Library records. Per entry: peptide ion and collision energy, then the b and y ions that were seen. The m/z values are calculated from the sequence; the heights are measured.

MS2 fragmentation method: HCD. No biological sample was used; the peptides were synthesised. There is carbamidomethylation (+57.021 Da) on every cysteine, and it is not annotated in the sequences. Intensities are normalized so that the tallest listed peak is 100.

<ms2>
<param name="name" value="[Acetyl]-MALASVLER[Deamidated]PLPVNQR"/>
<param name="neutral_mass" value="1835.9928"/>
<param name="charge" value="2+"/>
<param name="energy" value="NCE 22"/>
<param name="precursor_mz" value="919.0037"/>
<masses>175.1190 245.0954 303.1775 358.1795 417.2205 429.2166 516.2487 613.3416 615.3171 728.4011 823.4785 857.4437 980.5636 1014.5289 1109.6062 1222.6903 1224.6656 1321.7587 1408.7906 1420.7869 1479.8278</masses>
<heights>5 2 2 25 17 37 9 71 12 26 100 38 24 31 21 22 18 7 16 6 13</heights>
<label>"y1" "b2" "y2" "b3" "y3" "b4" "b5" "y5" "b6" "b7" "y7" "b8" "y8" "b9" "y9" "y10" "b11" "y11" "y12" "b13" "y13"</label>
</ms2>

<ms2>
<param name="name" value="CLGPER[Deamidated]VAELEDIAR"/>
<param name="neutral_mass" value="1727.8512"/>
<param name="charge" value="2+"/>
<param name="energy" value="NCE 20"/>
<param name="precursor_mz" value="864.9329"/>
<masses>175.1190 246.1561 274.1220 331.1435 359.2401 474.2671 557.2388 603.3097 699.8648 714.3239 716.3937 728.3755 784.9175 813.3923 845.4363 884.4294 916.4734 1013.4720 1015.5419 1126.5562 1172.6270 1255.5988 1370.6256 1398.7223 1455.7438 1483.7097 1554.7468</masses>
<heights>7 16 19 16 9 20 8 22 41 13 26 100 3 21 29 13 63 11 36 8 8 6 3 11 27 6 3</heights>
<label>"y1" "y2" "b2" "b3" "y3" "y4" "b5" "y5" "y12^2" "b6" "y6" "y13^2" "y14^2" "b7" "y7" "b8" "y8" "b9" "y9" "b10" "y10" "b11" "b12" "y12" "y13" "b13" "b14"</label>
</ms2>

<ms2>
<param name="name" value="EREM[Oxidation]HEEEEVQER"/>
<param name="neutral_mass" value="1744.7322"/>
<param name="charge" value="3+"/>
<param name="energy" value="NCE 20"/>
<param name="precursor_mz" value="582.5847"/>
<masses>175.1190 304.1616 350.1476 414.6689 432.2201 479.1902 524.2331 531.2885 543.7115 562.2290 608.2328 657.7670 660.3311 666.2803 699.2879 721.7963 786.3176 789.3737 918.4163 1047.4589</masses>
<heights>22 5 37 100 25 97 27 29 57 5 58 30 32 42 24 8 15 45 46 7</heights>
<label>"y1" "y2" "b5^2" "b6^2" "y3" "b7^2" "y8^2" "y4" "b8^2" "b4" "b9^2" "b10^2" "y5" "y10^2" "b5" "b11^2" "b12^2" "y6" "y7" "y8"</label>
</ms2>

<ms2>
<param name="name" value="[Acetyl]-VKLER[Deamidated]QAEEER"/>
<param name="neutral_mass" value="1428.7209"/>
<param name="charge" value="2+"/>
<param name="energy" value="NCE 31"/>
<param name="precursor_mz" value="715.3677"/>
<masses>175.1190 270.1812 304.1616 383.2653 399.2294 433.2041 512.3079 562.2467 580.7808 628.3119 633.2839 644.8282 761.3424 918.4276 1047.4701 1160.5542</masses>
<heights>24 21 37 40 5 16 30 14 2 2 43 39 100 23 35 32</heights>
<label>"y1" "b2" "y2" "b3" "b6^2" "y3" "b4" "y4" "y9^2" "b10^2" "y5" "y10^2" "y6" "y7" "y8" "y9"</label>
</ms2>

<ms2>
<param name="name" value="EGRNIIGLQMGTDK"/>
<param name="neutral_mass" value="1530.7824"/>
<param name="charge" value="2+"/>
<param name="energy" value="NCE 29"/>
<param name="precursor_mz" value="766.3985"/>
<masses>147.1128 262.1397 343.1725 363.1874 420.2089 491.2774 551.2494 570.2994 673.3665 679.3079 683.3835 701.8772 740.4050 849.4135 853.4890 962.4976 981.5476 1112.5881 1169.6095 1270.6572 1385.6842</masses>
<heights>52 40 12 27 74 13 57 17 8 35 58 100 16 69 60 30 93 35 37 35 65</heights>
<label>"y1" "y2" "b3" "y3" "y4" "b9^2" "y5" "b5" "y12^2" "y6" "b6" "y13^2" "b7" "y8" "b8" "y9" "b9" "b10" "b11" "b12" "b13"</label>
</ms2>

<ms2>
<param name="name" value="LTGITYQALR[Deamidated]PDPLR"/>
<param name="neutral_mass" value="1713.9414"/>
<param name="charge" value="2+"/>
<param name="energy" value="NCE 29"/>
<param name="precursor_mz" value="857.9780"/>
<masses>175.1190 215.1390 272.1605 385.2558 486.2922 597.3355 649.3555 754.4206 777.4141 848.4512 867.5047 938.5418 961.5353 1066.6003 1229.6637 1330.7114</masses>
<heights>7 14 24 71 6 100 5 21 5 11 18 22 6 19 16 22</heights>
<label>"y1" "b2" "b3" "y3" "b5" "y5" "b6" "y6" "b7" "b8" "y7" "y8" "b9" "y9" "y10" "y11"</label>
</ms2>

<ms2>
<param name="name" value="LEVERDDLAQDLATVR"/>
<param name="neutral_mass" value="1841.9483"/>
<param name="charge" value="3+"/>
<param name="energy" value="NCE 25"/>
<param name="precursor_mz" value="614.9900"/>
<masses>243.1339 274.1874 375.2350 401.7245 429.2036 437.2431 446.2722 485.7456 521.2642 559.3562 585.2935 642.8069 674.3832 686.8626 751.3839 800.9181 802.4418 857.4000 865.4394 873.4789 970.4840 1041.5211</masses>
<heights>49 5 10 6 11 5 68 8 8 40 9 26 65 6 23 100 49 28 20 8 43 48</heights>
<label>"b2" "y2" "y3" "y7^2" "b7^2" "y8^2" "y4" "b8^2" "b9^2" "y5" "b10^2" "b11^2" "y6" "y12^2" "y13^2" "y14^2" "y7" "b7" "y15^2" "y8" "b8" "b9"</label>
</ms2>